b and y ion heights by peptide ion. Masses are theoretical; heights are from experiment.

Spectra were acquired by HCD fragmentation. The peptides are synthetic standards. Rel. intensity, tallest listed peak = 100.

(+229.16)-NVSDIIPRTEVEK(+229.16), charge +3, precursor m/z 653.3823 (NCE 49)
344.213 50.00% = b1
376.276 26.00% = y1
443.282 16.00% = b2
505.318 14.00% = y2
530.314 8.00% = b3
544.319 3.00% = y7++
600.861 1.00% = y8++
604.387 8.00% = y3
613.359 1.00% = b9++
645.341 100.00% = b4
657.403 4.00% = y9++
677.880 1.00% = b10++
733.429 3.00% = y4
758.425 17.00% = b5
834.477 6.00% = y5
871.509 4.00% = b6
1087.631 1.00% = y7

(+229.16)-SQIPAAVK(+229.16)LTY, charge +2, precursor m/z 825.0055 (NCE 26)
445.261 14.28% = b2
558.345 57.13% = b3
627.403 14.28% = b8++
683.945 28.56% = b9++
734.469 42.85% = b10++
1091.666 100.00% = y8

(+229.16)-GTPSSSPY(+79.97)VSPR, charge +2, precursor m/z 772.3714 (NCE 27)
175.119 11.00% = y1
272.172 54.00% = y2
287.192 15.00% = b1
359.204 34.01% = y3
388.239 100.00% = b2
458.272 5.00% = y4
572.324 11.00% = b4
578.755 3.00% = y10++
659.356 15.00% = b5
746.388 36.01% = b6
798.355 27.00% = y6
885.387 14.00% = y7
972.419 6.00% = y8
1086.471 3.00% = b8
1156.503 47.00% = y10
1185.539 15.00% = b9
1272.571 13.00% = b10
1369.624 4.00% = b11

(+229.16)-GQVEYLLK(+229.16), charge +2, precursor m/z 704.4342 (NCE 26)
287.192 20.00% = b1
376.276 100.00% = y1
415.250 48.00% = b2
489.360 58.01% = y2
514.319 46.00% = b3
602.444 35.01% = y3
643.361 73.00% = b4
765.507 64.99% = y4
806.425 42.99% = b5
894.550 52.98% = y5
919.509 54.98% = b6
993.618 30.00% = y6
1032.593 58.01% = b7
1121.677 11.00% = y7